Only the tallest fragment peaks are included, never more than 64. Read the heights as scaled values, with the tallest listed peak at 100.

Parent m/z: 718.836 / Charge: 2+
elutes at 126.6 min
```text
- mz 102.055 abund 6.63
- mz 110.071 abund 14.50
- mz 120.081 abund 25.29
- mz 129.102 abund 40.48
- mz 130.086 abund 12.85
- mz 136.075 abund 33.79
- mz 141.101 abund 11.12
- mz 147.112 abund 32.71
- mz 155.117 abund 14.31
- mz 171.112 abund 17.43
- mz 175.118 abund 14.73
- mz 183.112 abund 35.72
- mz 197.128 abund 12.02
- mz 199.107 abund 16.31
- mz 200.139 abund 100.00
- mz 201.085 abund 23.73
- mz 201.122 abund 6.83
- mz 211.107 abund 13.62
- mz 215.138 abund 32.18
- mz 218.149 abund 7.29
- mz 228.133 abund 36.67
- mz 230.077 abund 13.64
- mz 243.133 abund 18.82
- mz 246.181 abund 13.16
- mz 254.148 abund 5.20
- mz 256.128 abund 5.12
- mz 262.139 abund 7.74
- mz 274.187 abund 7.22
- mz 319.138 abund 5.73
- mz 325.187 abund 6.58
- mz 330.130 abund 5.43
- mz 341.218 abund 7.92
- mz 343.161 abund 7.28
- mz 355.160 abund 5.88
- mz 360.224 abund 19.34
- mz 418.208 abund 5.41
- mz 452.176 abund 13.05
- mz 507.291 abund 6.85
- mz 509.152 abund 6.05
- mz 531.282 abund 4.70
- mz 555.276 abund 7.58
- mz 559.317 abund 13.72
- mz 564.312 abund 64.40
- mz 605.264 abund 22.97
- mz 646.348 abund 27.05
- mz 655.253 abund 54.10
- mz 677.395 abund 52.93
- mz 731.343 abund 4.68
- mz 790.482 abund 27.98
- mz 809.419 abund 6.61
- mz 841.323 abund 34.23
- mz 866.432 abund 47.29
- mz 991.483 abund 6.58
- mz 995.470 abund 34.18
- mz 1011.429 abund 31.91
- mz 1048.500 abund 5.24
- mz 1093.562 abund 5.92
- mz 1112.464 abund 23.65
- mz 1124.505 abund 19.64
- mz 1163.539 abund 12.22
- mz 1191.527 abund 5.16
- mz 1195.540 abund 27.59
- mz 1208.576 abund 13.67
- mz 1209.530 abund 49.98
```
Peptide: NLPTGLGEPC(mmts)FDK (90%)
PTMs: methylthio (MMTS) blocking on C10; Elemental formula: C62H97N15O20S2; Theoretical neutral mass: 1435.6476 Da; Explained intensity: 41%; Backbone bonds with an ion: 7 of 12; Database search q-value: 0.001; Observed mass: 1435.657 Da
Marked peaks: 102.055 Imm-E | 120.081 Imm-F | 129.102 y1-H2O | 130.086 y1-NH3 | 147.112 y1 | 200.139 a2 | 211.107 b2-NH3 | 228.133 b2 | 256.128 int PTG | 262.139 y2 | 325.187 b3 | 509.152 int PC(mmts)FD | 555.276 int PTGLGE | 605.264 y11(2+) | 655.253 y5 | 841.323 y7 | 1011.429 y9 | 1112.464 y10 | 1191.527 y11-H2O | 1209.530 y11

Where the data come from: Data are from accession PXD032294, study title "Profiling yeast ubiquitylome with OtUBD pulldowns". Taxonomy: Saccharomyces cerevisiae. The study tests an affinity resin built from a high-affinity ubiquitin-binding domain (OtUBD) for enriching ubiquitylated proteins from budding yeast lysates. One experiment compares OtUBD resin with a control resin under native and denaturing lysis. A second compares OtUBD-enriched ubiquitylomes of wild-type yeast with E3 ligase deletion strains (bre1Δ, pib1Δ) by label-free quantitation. Digested with trypsin. For these measurements the instrument was Q Exactive.